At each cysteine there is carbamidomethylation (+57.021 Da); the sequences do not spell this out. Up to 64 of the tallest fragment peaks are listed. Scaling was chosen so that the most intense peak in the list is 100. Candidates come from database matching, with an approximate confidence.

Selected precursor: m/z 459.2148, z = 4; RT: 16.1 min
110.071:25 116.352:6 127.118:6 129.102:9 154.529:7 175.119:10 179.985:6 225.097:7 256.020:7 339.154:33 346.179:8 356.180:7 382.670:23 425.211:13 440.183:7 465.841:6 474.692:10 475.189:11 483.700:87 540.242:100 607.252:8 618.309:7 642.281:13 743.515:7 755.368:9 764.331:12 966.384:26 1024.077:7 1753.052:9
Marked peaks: y1 = 175.119, y3 = 425.211, y4 = 540.242, y5²⁺ = 339.154, y6 = 764.331, y6²⁺ = 382.670, y7²⁺ = 440.183, y8 = 966.384, y8²⁺ = 483.700, b6 = 642.281, b7 = 755.368, y8-H2O²⁺ = 474.692, y8-NH3²⁺ = 475.189, int. SH = 225.097, imm(H) = 110.071
Top hit: KSHDSSIISDSHDSYR, probability 99%
Mods: none; Explained intensity: 80%; Precursor neutral mass: 1832.830 Da; Order taken from the database: K1-S6, S14-Y15

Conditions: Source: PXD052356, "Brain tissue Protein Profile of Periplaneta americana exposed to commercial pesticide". Sample source (organism): Periplaneta americana. Proteome of brain tissue from American cockroaches killed by exposure to a commercial pesticide (Laxman Rekha) was profiled to identify proteins expressed under pesticide stress. A single pooled brain lysate from treated insects was analysed. The sample: material: brain tissue; treatment: commercial pesticide (Laxman Rekha). Cleavage enzyme: trypsin. Recorded with HCD fragmentation (instrument: Q Exactive).